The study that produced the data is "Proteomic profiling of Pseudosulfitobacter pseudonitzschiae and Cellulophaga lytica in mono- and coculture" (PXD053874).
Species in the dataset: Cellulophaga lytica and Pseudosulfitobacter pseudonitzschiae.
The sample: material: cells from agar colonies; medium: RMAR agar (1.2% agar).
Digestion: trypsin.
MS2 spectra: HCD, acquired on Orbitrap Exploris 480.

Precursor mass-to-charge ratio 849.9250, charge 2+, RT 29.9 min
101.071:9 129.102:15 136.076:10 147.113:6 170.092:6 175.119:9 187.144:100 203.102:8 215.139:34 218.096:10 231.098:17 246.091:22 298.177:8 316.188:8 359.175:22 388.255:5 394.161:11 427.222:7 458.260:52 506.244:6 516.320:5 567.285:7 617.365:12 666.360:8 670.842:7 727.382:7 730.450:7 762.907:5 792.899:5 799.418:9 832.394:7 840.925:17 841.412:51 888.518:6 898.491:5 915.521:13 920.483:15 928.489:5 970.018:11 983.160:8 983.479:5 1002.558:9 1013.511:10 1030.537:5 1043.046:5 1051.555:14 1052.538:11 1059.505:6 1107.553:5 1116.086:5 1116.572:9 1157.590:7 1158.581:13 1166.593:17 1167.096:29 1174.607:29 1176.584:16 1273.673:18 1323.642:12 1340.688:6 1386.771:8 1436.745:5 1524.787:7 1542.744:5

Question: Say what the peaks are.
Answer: {"175.119": "y1 +R", "915.521": "y8", "458.260": "y8++", "1030.537": "y9 +D", "670.842": "y11++ +FY", "727.382": "y12++ +L", "792.899": "y13++ +M", "246.091": "b2 +NM", "359.175": "b3 +L", "506.244": "b4 +F", "799.418": "y7-NH3", "898.491": "y8-NH3", "1013.511": "y9-NH3", "1176.584": "y10-NH3", "1323.642": "y11-NH3", "218.096": "a2", "840.925": "prec-H2O++", "841.412": "prec-NH3++", "136.076": "immonium Y"}

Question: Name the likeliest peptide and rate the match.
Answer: NMLFYDVNNGISRR
Estimated confidence: high
Close rivals: none in contention

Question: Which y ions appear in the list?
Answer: y1, y8, y9, y11, y12 and y13.

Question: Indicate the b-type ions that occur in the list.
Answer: b2, b3 and b4.

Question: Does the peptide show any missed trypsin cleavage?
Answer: 1 altogether: after R13.